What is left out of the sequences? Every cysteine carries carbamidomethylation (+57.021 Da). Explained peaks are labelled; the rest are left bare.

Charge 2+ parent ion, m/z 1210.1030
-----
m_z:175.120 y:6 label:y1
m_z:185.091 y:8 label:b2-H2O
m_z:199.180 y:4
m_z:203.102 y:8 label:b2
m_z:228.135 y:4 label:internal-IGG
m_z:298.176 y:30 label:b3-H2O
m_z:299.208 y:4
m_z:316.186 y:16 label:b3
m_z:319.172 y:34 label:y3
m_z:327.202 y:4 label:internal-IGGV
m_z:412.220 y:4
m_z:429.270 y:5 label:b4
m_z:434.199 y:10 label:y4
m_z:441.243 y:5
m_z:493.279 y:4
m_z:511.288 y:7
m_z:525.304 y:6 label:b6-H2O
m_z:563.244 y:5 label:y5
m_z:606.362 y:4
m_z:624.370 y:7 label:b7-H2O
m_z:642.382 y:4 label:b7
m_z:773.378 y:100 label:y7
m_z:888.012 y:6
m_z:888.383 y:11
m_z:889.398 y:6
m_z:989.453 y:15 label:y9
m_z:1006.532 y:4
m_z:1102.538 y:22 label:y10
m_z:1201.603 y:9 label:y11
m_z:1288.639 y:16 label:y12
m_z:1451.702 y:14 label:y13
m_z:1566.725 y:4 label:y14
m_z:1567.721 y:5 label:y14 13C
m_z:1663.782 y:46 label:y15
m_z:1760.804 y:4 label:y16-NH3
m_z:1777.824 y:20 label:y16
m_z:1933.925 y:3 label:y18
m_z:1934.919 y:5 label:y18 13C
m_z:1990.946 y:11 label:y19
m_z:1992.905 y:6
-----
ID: TTIIGGVNPDYSVLTDPLEDGSR (99%)
Calculated mass: 2418.1914 Da; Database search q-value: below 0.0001; Protein match: Citrate lyase, putative (SPO1565, Q5LT49); Residues: 177-199; Taxon: Ruegeria pomeroyi; Residues the ladder does not order: G6-V7, T15-D16, P17-L18, G21-S22

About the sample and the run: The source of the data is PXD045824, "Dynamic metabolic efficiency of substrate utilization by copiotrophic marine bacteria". The study's record names Alteromonas macleodii and Ruegeria pomeroyi DSS-3. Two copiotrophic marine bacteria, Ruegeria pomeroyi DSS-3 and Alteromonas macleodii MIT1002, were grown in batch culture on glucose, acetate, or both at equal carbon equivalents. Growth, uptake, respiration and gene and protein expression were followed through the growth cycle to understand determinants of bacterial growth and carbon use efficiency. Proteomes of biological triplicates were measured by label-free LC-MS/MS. Conditions of this sample: strain: DSS-3; material: cells; medium: glucose + acetate. The proteins had been digested by trypsin. For these measurements the instrument was Orbitrap Fusion.